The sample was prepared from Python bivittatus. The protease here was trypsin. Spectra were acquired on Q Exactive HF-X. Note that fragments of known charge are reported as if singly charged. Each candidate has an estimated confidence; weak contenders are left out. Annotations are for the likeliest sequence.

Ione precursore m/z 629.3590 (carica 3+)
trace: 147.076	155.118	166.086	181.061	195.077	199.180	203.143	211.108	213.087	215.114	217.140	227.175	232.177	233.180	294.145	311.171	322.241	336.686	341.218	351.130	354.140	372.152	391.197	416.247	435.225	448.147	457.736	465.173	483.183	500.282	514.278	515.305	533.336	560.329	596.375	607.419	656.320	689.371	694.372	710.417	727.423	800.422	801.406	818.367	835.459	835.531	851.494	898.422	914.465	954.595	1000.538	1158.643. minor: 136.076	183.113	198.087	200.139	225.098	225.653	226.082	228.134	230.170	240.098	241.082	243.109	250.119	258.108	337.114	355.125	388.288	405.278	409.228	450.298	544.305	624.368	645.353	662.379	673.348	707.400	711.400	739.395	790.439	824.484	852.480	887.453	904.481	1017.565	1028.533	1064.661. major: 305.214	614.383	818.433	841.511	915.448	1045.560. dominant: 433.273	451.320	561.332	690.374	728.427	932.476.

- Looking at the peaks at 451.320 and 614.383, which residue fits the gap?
  That is a gap of 163.063, so it matches tyrosine (Y) (residue mass 163.063).

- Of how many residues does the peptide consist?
  10 residues long.

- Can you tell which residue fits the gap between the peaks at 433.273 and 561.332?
  The residue matching the gap of 128.059 is glutamine (Q), residue mass 128.059.

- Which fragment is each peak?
  * 451.320 = y1 +K(+304.21)
* 614.383 = y2 +Y
* 728.427 = y3 +N
* 841.511 = y4 +I
* 954.595 = y5 +I
* 433.273 = b1 +(+304.21)-Q
* 561.332 = b2 +Q
* 690.374 = b3 +E
* 818.433 = b4 +Q
* 932.476 = b5 +N
* 1045.560 = b6 +I
* 1158.643 = b7 +I
* 596.375 = y2-H2O
* 710.417 = y3-H2O
* 711.400 = y3-NH3
* 824.484 = y4-NH3
* 544.305 = b2-NH3
* 673.348 = b3-NH3
* 800.422 = b4-H2O
* 801.406 = b4-NH3
* 914.465 = b5-H2O
* 915.448 = b5-NH3
* 1028.533 = b6-NH3
* 405.278 = a1
* 533.336 = a2
* 662.379 = a3
* 790.439 = a4
* 904.481 = a5
* 1017.565 = a6
* 199.180 = int II-CO
* 200.139 = int NI-CO
* 215.114 = int QN-CO
* 227.175 = int II
* 228.134 = int NI
* 240.098 = int QE-H2O
* 243.109 = int QN
* 258.108 = int QE
* 341.218 = int NII
* 354.140 = int EQN-H2O
* 372.152 = int EQN
* 391.197 = int INY
* 136.076 = Imm-Y
* 305.214 = whole tag

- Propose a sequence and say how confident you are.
  (+304.21)-QQEQNIINYK(+304.21)
Posterior probability: 0.99

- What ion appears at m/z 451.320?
  That peak, m/z 451.320, is y1: the last residue (K), charge 1+.

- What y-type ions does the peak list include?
  y1, y2, y3, y4 and y5.